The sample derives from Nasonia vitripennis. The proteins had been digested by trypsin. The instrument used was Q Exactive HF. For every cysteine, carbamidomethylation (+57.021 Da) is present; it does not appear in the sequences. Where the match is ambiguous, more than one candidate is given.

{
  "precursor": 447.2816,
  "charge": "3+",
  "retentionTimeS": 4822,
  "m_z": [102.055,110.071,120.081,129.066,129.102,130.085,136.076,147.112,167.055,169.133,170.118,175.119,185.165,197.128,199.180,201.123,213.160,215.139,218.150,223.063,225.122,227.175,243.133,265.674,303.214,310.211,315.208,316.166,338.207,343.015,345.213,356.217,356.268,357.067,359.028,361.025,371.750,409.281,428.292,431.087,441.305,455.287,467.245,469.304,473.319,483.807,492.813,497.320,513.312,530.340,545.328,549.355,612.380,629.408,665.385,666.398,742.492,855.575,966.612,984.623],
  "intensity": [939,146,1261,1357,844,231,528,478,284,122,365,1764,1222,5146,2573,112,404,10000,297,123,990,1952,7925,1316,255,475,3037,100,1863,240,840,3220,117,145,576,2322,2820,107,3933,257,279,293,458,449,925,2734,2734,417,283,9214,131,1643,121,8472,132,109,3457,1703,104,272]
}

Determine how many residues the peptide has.
12 residues in total.

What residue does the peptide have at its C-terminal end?
Arginine (R).

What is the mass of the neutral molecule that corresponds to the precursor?
The expression (m/z − 1.00728) × 3 evaluates to 1338.823 Da.

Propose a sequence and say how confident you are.
EILELLVGGLKR [very strong]

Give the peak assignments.
102.06 -> a1; 175.12 -> y1; 185.17 -> int LV-CO; 199.18 -> int IL-CO; 213.16 -> int LV; 215.14 -> a2; 225.12 -> b2-H2O; 227.18 -> int IL; 243.13 -> b2; 265.67 -> y5²⁺; 303.21 -> y2; 315.21 -> y6²⁺; 338.21 -> b3-H2O; 356.22 -> b3; 371.75 -> y7²⁺; 428.29 -> y8²⁺; 455.29 -> int ELLV; 467.25 -> b4-H2O; 469.30 -> int ILEL; 473.32 -> y4; 483.81 -> y9-H2O²⁺; 492.81 -> y9²⁺; 513.31 -> y5-NH3; 530.34 -> y5; 549.36 -> y10²⁺; 612.38 -> y6-NH3; 629.41 -> y6; 742.49 -> y7; 855.58 -> y8; 966.61 -> y9-H2O; 984.62 -> y9

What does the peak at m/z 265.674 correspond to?
m/z 265.674 corresponds to y5²⁺, i.e. the last 5 residues (GGLKR), charge 2+.

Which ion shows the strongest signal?
m/z 215.139 = a2; the first 2 residues (EI), charge 1+, minus CO.